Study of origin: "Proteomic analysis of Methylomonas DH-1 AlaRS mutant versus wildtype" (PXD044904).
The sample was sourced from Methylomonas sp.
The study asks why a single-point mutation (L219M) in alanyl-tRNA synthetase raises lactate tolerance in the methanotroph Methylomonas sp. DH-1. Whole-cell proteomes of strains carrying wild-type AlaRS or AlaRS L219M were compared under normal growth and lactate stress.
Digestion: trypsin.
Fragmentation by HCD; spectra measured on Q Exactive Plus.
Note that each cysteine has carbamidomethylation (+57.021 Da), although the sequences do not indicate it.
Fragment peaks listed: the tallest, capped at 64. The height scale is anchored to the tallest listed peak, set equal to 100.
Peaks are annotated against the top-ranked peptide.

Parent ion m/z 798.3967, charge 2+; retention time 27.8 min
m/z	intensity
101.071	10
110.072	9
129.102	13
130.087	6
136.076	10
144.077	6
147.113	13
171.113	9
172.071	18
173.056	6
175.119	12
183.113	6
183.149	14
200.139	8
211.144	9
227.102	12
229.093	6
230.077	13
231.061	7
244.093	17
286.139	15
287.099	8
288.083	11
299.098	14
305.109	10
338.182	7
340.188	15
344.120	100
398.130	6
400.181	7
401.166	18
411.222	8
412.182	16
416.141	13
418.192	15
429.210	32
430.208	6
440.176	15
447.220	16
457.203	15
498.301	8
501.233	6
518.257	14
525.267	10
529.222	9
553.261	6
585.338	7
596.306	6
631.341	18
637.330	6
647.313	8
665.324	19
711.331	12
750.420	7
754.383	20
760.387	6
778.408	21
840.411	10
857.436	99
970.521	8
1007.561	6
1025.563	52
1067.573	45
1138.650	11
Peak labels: 147.113: y1, 447.220: y4, 518.257: y5, 631.341: y6, 760.387: y7, 857.436: y8, 970.521: y9, 1067.573: y10, 171.113: b2, 286.139: b3, 401.166: b4, 529.222: b5, 129.102: y1-H2O, 130.087: y1-NH3, 429.210: y4-H2O, 501.233: y5-NH3, 840.411: y8-NH3, 288.083: internal GDD, 340.188: internal IPE, 411.222: internal PELA, 416.141: internal GDDQ, 525.267: internal PELAN, 596.306: internal PELANA, 101.071: immonium Q
Putative peptide: IGDDQPIPELANADK
Confidence: very strong, 99%
Mods: none | Formula: C68H110N18O26 | Monoisotopic mass: 1594.7839 Da | Mass error: -3.1 ppm | Explained intensity: 42% | Bond coverage: 11 of 14 | Residues the ladder does not order: I1-G2, N12-D14